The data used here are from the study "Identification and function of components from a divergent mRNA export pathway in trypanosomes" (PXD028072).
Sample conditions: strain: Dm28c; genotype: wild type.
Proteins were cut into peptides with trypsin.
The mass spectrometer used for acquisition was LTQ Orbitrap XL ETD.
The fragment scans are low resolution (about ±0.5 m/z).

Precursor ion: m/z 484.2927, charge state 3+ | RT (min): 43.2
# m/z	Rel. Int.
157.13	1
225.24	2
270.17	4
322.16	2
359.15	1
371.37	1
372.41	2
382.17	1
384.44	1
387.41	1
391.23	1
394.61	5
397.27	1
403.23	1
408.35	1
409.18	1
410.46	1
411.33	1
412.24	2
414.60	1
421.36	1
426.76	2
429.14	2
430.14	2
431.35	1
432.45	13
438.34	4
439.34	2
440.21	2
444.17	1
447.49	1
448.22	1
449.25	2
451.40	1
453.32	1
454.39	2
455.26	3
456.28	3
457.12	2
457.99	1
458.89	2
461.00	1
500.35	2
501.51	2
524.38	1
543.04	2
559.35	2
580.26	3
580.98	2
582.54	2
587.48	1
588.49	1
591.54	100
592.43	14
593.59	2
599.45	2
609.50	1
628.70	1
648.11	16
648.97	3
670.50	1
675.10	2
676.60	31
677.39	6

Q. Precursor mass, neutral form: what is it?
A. It comes to 1449.856 Da, via (m/z − 1.00728) × 3.

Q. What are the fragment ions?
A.
- y4, 429.14
- y12^2+, 591.54
- y13^2+ +L, 648.11
- y13^3+, 432.45
- y14^2+ +G, 676.60
- b3 +VGL, 270.17
- a5, 438.34

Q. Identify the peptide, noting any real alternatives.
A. VGLPVDTVAVAGKPK (confidence 99%)

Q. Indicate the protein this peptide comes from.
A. 26S proteasome regulatory non-ATPase subunit (TCDM_02960, V5DLC9), residues 843 to 857.

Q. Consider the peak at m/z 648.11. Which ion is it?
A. Peak m/z 648.11 -> y13^2+: the last 13 residues (LPVDTVAVAGKPK), charge 2+.

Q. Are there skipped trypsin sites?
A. There are none.

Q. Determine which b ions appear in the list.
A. b3.